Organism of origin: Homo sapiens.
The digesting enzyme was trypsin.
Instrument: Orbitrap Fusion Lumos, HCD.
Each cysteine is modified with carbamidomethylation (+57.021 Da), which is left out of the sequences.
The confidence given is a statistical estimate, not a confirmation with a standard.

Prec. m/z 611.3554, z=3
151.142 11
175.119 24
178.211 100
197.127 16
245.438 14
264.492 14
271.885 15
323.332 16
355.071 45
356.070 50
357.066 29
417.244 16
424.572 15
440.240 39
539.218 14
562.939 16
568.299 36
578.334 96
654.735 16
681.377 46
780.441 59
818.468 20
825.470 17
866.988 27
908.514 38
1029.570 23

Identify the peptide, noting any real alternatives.
VPAK(gg)STLLQVLQHQR (99%)

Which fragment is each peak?
m/z 175.119: y1
m/z 440.240: y3
m/z 568.299: y4
m/z 681.377: y5
m/z 780.441: y6
m/z 908.514: y7
m/z 818.468: y13++
m/z 866.988: y14++
m/z 578.334: y14+++
m/z 197.127: b2